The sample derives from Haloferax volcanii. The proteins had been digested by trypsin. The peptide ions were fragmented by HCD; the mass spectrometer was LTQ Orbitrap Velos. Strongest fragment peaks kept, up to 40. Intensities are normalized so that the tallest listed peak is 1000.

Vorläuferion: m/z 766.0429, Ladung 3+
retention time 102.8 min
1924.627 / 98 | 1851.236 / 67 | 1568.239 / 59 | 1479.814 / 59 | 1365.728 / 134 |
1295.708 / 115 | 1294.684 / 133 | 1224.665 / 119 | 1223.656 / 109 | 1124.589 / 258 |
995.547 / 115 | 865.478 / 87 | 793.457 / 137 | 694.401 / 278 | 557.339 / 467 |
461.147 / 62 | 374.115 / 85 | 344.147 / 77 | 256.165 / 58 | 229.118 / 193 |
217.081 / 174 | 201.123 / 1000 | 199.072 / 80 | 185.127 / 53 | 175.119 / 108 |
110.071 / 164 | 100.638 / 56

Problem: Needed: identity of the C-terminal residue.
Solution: The residue is arginine (R).

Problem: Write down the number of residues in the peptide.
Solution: Residues: 20.

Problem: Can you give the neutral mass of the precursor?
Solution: The calculation (m/z − 1.00728) × 3 returns 2295.107 Da.

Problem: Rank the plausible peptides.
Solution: DIDTDEELAAVEW[Oxidation]VHPTAIR
P(correct): 90%

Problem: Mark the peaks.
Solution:
y1+	175.119
y5+	557.339
y6+	694.401
y7+	793.457
y8+	995.547
y9+	1124.589
y10+	1223.656
y11+	1294.684
y12+	1365.728
b2+	229.118
b3+	344.147
a2+	201.123
LA internal	185.127
DT-H2O internal	199.072
DT internal	217.081
LAA internal	256.165
imm(H)	110.071
y10+ isotope	1224.665

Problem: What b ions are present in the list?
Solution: b2 and b3.